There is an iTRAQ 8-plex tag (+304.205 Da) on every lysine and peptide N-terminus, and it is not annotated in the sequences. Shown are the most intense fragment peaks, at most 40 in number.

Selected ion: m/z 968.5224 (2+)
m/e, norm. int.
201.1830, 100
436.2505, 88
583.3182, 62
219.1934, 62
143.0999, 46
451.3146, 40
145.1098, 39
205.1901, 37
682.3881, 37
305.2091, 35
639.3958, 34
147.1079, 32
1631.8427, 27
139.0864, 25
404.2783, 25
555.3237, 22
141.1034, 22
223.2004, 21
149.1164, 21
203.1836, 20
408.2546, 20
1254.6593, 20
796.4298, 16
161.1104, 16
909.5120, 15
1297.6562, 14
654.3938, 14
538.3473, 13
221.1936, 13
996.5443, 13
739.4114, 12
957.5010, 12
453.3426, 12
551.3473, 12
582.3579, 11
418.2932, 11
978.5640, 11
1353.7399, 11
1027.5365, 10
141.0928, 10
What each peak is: y1 = 451.31, y2 = 538.35, y3 = 639.40, y6 = 1027.54, y9 = 1254.66, y10 = 1353.74, b1 = 436.25, b2 = 583.32, b3 = 682.39, b4 = 739.41, b5 = 796.43, b6 = 909.51, b7 = 996.54, b9 = 1297.66, a1 = 408.25, a2 = 555.32, a3 = 654.39, whole tag = 305.21
Shortlist:
- MFVGGLSWDTSK (0.99)
PTMs: only the fixed ones
Theoretical neutral mass: 1935.0385 Da
Intensity explained: 45%
Order not fixed by the main ion series: W8-D9

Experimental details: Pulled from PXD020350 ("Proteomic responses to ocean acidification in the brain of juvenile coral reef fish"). The biological material was derived from Acanthochromis polyacanthus. Conditions of this sample: material: whole brain; time: juvenile, 5 weeks old; extract: protein, tryptic peptides, SCX fractionated; mixed channels: control and elevated CO2 (short-term, long-term, inter-generational) for sensitive and tolerant parental phenotypes. The protein sample was treated with trypsin for digestion. Measured on Q Exactive HF.